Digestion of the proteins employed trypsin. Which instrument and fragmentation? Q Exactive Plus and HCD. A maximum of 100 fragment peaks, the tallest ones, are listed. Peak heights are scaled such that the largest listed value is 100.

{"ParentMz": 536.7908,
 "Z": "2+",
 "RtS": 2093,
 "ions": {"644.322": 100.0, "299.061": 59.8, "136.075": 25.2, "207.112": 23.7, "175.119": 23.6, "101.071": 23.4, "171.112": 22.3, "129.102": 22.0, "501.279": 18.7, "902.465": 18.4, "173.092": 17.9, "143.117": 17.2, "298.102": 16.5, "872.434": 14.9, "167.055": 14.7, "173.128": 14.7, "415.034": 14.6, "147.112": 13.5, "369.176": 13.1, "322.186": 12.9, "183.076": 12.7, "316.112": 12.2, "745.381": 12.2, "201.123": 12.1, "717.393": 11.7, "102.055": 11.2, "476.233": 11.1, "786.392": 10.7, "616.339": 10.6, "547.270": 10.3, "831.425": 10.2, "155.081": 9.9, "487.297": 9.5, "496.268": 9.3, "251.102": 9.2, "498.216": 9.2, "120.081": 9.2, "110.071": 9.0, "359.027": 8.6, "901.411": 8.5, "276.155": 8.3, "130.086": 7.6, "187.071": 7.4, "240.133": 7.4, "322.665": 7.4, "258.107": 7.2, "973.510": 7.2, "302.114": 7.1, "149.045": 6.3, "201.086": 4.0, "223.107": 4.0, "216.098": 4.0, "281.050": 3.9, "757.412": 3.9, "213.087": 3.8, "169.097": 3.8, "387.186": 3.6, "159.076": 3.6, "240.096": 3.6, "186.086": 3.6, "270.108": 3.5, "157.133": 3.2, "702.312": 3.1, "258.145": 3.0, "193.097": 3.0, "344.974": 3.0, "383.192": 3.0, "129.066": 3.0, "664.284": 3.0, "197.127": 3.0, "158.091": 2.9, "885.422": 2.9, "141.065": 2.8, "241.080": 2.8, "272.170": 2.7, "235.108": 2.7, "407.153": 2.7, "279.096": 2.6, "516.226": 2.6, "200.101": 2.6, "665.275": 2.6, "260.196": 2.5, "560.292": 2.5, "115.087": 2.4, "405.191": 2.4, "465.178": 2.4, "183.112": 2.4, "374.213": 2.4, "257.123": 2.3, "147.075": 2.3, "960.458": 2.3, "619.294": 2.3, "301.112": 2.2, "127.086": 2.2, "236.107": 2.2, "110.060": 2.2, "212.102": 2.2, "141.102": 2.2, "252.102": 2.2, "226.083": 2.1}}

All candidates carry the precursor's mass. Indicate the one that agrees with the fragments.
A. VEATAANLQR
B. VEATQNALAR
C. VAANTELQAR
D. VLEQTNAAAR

C; VAANTELQAR. Matched b and y ions: 2 for A, 2 for B, 9 for C and 2 for D.

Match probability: 99%
Peaks accounted for:
ion	m/z
imm. Q	101.07
imm. E	102.06
a2+	143.12
y1-NH3+	158.09
b2+	171.11
y1+	175.12
y3+	374.21
y4+	487.30
y5+	616.34
y6+	717.39
y7+	831.43
y8+	902.47
y9+	973.51